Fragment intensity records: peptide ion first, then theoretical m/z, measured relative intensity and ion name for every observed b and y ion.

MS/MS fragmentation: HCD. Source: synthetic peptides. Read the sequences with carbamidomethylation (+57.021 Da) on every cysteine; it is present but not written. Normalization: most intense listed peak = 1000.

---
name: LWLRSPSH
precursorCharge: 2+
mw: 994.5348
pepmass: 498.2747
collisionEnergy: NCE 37
data:
  156.077: 1000  # y1
  243.109: 80  # y2
  340.162: 40  # y3
  427.194: 20  # y4
  569.356: 50  # b4
  656.388: 110  # b5
  840.473: 80  # b7

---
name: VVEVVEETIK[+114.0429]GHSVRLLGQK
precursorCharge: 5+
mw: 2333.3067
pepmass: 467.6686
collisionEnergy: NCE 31
data:
  147.113: 280  # y1
  199.144: 560  # b2
  328.187: 960  # b3
  332.193: 90  # y3
  365.552: 50  # y10^3
  427.255: 700  # b4
  446.265: 280  # y11^3
  450.785: 120  # y8^2
  483.960: 330  # y12^3
  517.642: 370  # y13^3
  519.314: 150  # y9^2
  526.324: 110  # b5
  547.825: 790  # y10^2
  560.657: 110  # y14^3
  603.671: 120  # y15^3
  630.686: 60  # b16^3
  636.694: 100  # y16^3
  655.366: 70  # b6
  668.894: 1000  # y11^2
  725.436: 300  # y12^2
  775.960: 280  # y13^2
  840.481: 320  # y14^2
  900.562: 60  # y8
  905.003: 270  # y15^2
  945.526: 70  # b16^2
  954.537: 90  # y16^2

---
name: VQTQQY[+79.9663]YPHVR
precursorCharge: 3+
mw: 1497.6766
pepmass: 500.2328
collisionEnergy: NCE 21
data:
  175.119: 20  # y1
  228.134: 330  # b2
  274.187: 10  # y2
  329.182: 10  # b3
  336.185: 20  # y5^2
  457.700: 60  # y6^2
  508.299: 110  # y4
  521.729: 100  # y7^2
  585.758: 60  # y8^2
  636.282: 1000  # y9^2
  671.362: 40  # y5
  700.311: 50  # y10^2
  828.329: 20  # b6
  914.392: 40  # y6
  1042.451: 80  # y7

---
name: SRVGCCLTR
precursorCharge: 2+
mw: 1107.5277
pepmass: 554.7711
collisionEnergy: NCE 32
data:
  175.119: 1000  # y1
  244.140: 581  # b2
  276.167: 140  # y2
  343.209: 65  # b3
  355.160: 32  # y5^2
  360.649: 129  # b6^2
  389.251: 75  # y3
  400.230: 43  # b4
  417.191: 75  # b7^2
  433.205: 108  # y7^2
  467.715: 118  # b8^2
  511.255: 108  # y8^2
  549.281: 172  # y4
  560.261: 140  # b5
  709.312: 161  # y5
  720.292: 290  # b6
  766.333: 850  # y6
  833.376: 301  # b7
  934.423: 376  # b8

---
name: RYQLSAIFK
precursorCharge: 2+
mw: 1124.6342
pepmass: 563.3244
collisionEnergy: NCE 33
data:
  147.113: 770  # y1
  294.181: 760  # y2
  324.677: 40  # b5^2
  360.195: 40  # b6^2
  407.265: 80  # y3
  448.230: 60  # b3
  561.314: 50  # b4
  565.334: 20  # y5
  648.346: 120  # b5
  719.383: 860  # b6
  832.468: 1000  # b7
  979.536: 330  # b8

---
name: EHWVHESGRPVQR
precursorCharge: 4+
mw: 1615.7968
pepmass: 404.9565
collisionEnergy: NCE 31
data:
  175.119: 460  # y1
  250.153: 40  # y4^2
  267.109: 150  # b2
  303.178: 80  # y2
  345.161: 30  # b5^2
  355.856: 490  # y9^3
  356.714: 50  # y6^2
  388.879: 100  # y10^3
  400.230: 830  # y7^2
  450.906: 150  # y11^3
  453.188: 80  # b3
  464.752: 1000  # y8^2
  496.592: 90  # y12^3
  499.299: 180  # y4
  533.281: 540  # y9^2
  552.257: 50  # b4
  582.815: 230  # y10^2
  675.855: 50  # y11^2

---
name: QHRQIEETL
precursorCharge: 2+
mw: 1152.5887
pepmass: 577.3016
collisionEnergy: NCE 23
data:
  132.102: 111  # y1
  233.150: 556  # y2
  266.125: 111  # b2
  362.192: 56  # y3
  396.709: 111  # b6^2
  461.230: 389  # b7^2
  491.235: 111  # y4
  511.754: 1000  # b8^2
  513.272: 111  # y8^2
  663.369: 222  # b5
  792.411: 222  # b6
  888.479: 222  # y7
  921.454: 389  # b7
  1022.501: 56  # b8

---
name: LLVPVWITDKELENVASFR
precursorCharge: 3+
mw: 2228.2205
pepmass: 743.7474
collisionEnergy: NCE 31
data:
  175.119: 51  # y1
  227.175: 1000  # b2
  322.187: 20  # y2
  326.244: 81  # b3
  409.219: 81  # y3
  423.297: 10  # b4
  480.257: 192  # y4
  579.325: 71  # y5
  596.820: 40  # y10^2
  654.333: 30  # y11^2
  693.368: 151  # y6
  704.857: 121  # y12^2
  761.399: 141  # y13^2
  822.410: 111  # y7
  854.439: 535  # y14^2
  903.973: 131  # y15^2
  935.495: 131  # y8
  952.499: 919  # y16^2
  1002.033: 202  # y17^2
  1058.575: 20  # y18^2
  1064.537: 151  # y9
  1192.632: 101  # y10
  1307.659: 91  # y11
  1408.707: 222  # y12
  1521.791: 81  # y13
  1707.870: 20  # y14

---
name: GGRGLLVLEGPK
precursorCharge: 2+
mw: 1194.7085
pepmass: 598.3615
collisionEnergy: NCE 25
data:
  147.113: 50  # y1
  244.166: 340  # y2
  271.151: 120  # b3
  301.187: 1000  # y3
  328.173: 10  # b4
  430.230: 150  # y4
  441.257: 20  # b5
  448.272: 10  # b9^2
  476.782: 30  # b10^2
  525.309: 30  # b11^2
  543.314: 160  # y5
  554.341: 50  # b6
  642.382: 70  # y6
  653.409: 180  # b7
  755.466: 70  # y7
  766.493: 170  # b8
  868.550: 20  # y8
  895.536: 590  # b9
  925.572: 100  # y9
  952.557: 270  # b10

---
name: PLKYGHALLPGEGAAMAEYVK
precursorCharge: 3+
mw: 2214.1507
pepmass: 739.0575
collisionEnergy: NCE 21
data:
  211.144: 62  # b2
  440.756: 125  # b8^2
  497.298: 792  # b9^2
  545.824: 83  # b10^2
  609.324: 42  # y5
  611.792: 1000  # y12^2
  638.856: 188  # b12^2
  667.367: 83  # b13^2
  668.334: 125  # y13^2
  702.885: 188  # b14^2
  740.365: 83  # y6
  803.924: 42  # b16^2
  811.402: 83  # y7
  828.924: 21  # y16^2
  857.435: 21  # y17^2
  880.504: 62  # b8
  882.439: 42  # y8
  938.967: 42  # y18^2
  939.460: 188  # y9
  993.588: 417  # b9
  1003.014: 62  # y19^2
  1035.030: 42  # b20^2
  1068.503: 21  # y10
  1125.525: 42  # y11
  1222.577: 354  # y12

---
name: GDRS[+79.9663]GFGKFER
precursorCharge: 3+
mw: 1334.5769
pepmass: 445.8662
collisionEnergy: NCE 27
data:
  175.119: 220  # y1
  226.119: 60  # y3^2
  290.166: 110  # y4^2
  304.162: 140  # y2
  318.677: 210  # y5^2
  329.157: 10  # b3
  392.211: 50  # y6^2
  420.722: 80  # y7^2
  451.230: 1000  # y3
  496.155: 30  # b4
  579.325: 130  # y4
  582.271: 20  # y9^2
  636.346: 230  # y5
  700.245: 60  # b6
  757.266: 80  # b7

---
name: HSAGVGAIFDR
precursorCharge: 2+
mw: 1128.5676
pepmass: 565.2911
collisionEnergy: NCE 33
data:
  175.119: 390  # y1
  225.098: 570  # b2
  296.135: 50  # b3
  353.157: 60  # b4
  437.214: 30  # y3
  550.298: 40  # y4
  580.284: 40  # b7
  678.357: 310  # y6
  693.368: 40  # b8
  777.425: 90  # y7
  834.447: 410  # y8
  905.484: 750  # y9
  955.463: 60  # b10
  992.516: 1000  # y10

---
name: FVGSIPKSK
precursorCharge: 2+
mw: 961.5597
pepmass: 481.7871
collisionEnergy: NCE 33
data:
  147.113: 160  # y1
  234.145: 100  # y2
  247.144: 170  # b2
  304.166: 30  # b3
  358.719: 20  # y7^2
  362.240: 30  # y3
  391.198: 20  # b4
  408.253: 30  # y8^2
  459.293: 820  # y4
  572.377: 50  # y5
  659.409: 50  # y6
  716.430: 1000  # y7
  815.499: 110  # y8

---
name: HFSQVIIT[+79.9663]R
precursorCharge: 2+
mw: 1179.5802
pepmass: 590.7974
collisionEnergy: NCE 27
data:
  175.119: 100  # y1
  285.135: 1000  # b2
  372.167: 60  # b3
  500.225: 60  # b4
  582.301: 120  # y4
  599.294: 130  # b5
  681.370: 40  # y5
  712.378: 70  # b6
  825.462: 120  # b7
  896.460: 300  # y7
  1043.529: 120  # y8